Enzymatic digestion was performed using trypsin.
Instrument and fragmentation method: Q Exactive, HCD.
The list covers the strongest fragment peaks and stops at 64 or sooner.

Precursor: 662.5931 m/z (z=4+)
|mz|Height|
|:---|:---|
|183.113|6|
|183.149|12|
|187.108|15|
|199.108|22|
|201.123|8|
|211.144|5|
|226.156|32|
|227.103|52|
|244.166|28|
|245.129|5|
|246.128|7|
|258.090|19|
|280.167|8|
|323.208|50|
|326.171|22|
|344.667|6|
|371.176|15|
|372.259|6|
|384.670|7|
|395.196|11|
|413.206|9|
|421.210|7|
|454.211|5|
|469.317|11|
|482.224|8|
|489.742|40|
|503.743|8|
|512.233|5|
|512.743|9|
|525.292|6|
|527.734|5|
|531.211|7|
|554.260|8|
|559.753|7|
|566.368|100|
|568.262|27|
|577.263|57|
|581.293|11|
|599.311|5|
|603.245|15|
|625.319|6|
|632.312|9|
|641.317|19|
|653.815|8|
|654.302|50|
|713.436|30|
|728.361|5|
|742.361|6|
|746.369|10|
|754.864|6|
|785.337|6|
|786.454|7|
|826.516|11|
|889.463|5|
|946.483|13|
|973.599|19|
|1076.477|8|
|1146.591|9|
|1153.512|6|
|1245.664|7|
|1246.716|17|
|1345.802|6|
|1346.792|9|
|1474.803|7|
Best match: GC[Carbamidomethyl]KPC[Carbamidomethyl]IC[Carbamidomethyl]TVPEVSSVFIFPPKPK [99%]
Formula: C120H191N29O32S3
Monoisotopic mass: 2646.3372 Da
Precursor mass error: +2.3 ppm
Matched intensity: 42%
Backbone bonds with an ion: 12 of 22
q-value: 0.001
Order not shown by the fragments: G1-C5, I6-V9, S13-V15, P22-K23
Matched peaks:
| m/z | ion |
|---|---|
| 226.16 | y(2)-H2O |
| 244.17 | y(2) |
| 323.21 | internal PPK |
| 326.17 | internal VPE |
| 371.18 | internal PC[Carbamidomethyl]I |
| 372.26 | y(3) |
| 413.21 | internal PEVS |
| 421.21 | internal SSVF |
| 469.32 | y(4) |
| 531.21 | internal PC[Carbamidomethyl]IC[Carbamidomethyl] |
| 566.37 | y(5) |
| 603.25 | b(5) |
| 713.44 | y(6) |
| 786.45 | y(14)²⁺ |
| 826.52 | y(7) |
| 973.60 | y(8) |
| 1076.48 | b(9) |
| 1246.72 | y(11) |
| 1345.80 | y(12) |
| 1474.80 | y(13) |